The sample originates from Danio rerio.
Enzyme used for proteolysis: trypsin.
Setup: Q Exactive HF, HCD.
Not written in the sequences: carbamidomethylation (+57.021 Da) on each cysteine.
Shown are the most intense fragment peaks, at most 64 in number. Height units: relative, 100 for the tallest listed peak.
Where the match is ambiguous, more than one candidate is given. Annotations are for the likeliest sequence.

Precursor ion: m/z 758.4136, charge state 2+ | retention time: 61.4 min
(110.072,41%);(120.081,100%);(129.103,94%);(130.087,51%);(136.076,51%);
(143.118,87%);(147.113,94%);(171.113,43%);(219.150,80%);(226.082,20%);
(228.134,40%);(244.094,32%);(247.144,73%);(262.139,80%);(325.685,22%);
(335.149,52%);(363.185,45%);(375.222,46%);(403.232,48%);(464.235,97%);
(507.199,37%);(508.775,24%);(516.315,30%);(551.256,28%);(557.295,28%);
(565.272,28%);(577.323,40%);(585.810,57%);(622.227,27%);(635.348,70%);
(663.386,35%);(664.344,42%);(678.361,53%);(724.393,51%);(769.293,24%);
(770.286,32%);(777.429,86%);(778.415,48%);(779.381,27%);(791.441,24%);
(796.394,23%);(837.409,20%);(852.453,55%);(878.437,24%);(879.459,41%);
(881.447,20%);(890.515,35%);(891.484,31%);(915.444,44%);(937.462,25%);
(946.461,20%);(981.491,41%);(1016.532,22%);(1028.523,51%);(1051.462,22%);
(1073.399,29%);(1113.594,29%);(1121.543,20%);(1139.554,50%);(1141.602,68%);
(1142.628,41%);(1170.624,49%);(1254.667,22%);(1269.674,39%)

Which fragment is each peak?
{"147.113": "y1", "262.139": "y2", "375.222": "y3", "1016.532": "y8", "508.775": "y8^2", "1113.594": "y9", "557.295": "y9^2", "1170.624": "y10", "585.810": "y10^2", "1269.674": "y11", "635.348": "y11^2", "247.144": "b2", "403.232": "b4", "915.444": "b8", "1028.523": "b9", "1141.602": "b10", "1254.667": "b11", "129.103": "y1-18", "130.087": "y1-17", "219.150": "a2", "110.072": "immonium H", "120.081": "immonium F", "136.076": "immonium Y"}

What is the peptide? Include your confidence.
1. FVVGPHYDILIDK [very high, 99%]